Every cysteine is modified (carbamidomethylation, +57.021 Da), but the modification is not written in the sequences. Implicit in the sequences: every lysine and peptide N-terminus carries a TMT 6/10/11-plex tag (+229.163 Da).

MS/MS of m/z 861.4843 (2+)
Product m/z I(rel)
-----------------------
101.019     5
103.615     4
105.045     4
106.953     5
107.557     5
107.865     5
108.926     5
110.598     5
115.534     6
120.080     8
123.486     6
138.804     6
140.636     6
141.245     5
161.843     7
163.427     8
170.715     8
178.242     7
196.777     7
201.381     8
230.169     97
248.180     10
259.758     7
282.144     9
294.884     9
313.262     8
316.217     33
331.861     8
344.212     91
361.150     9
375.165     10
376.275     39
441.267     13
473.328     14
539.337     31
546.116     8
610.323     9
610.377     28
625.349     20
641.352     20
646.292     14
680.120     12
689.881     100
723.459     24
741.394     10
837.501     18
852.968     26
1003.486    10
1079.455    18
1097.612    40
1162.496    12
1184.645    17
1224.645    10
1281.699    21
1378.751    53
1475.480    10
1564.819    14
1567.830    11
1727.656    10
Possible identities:
- NPPSPYNLAYK (high, 99%)
PTMs: only the fixed ones
Molecular formula: C75[13C]8H126N16[15N]2O21
Share of listed intensity explained: 67%
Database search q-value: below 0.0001
Organism: Felis catus
Order not shown by the fragments: P5-Y6
Matched peaks:
mz,ion
230.169,tag ion
282.144,internal-PPS
316.217,a1
344.212,b1
375.165,internal-PYN
376.275,y1
441.267,b2
539.337,y2
610.377,y3
625.349,b4
641.352,y9 2+
689.881,y10 2+
723.459,y4
837.501,y5
852.968,p-NH3 2+
1097.612,y7
1184.645,y8
1281.699,y9
1378.751,y10

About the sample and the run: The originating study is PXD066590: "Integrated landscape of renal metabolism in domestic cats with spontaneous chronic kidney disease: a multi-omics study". Source organism: Felis catus. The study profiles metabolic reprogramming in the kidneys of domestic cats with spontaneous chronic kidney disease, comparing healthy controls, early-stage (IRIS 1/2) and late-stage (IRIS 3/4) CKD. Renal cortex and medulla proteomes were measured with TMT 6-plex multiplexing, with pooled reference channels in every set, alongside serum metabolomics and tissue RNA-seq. Sample details: material: kidney cortex. For digestion, trypsin was used. The instrument used was Orbitrap Fusion Lumos.